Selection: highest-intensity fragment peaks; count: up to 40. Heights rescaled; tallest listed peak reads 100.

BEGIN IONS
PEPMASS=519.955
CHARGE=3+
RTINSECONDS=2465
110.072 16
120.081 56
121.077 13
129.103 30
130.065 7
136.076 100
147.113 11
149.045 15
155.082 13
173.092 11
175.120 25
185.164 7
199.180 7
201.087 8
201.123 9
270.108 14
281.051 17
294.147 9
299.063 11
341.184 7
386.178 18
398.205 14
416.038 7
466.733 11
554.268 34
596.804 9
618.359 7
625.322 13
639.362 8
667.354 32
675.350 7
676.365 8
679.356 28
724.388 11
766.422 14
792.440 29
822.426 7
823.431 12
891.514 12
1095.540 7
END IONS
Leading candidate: RGGDPALVLNNLYR, 90%
Elemental formula: C68H112N22O20; Theoretical neutral mass: 1556.8423 Da; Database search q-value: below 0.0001; Precursor neutral mass: 1556.843 Da
Explained peaks:
mz,ion
136.076,Imm-Y
175.120,y1
270.108,GDP internal
386.178,b4
554.268,b6
639.362,a7
667.354,b7
679.356,y5
766.422,b8
792.440,y6
891.514,y7

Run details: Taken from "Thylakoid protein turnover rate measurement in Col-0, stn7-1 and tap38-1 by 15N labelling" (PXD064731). Source organism: Arabidopsis thaliana. Sample conditions: strain: Col-0; genotype: wild type; treatment: 15N metabolic labelling. Proteolysis: trypsin. Instrument: Orbitrap Exploris 240, HCD.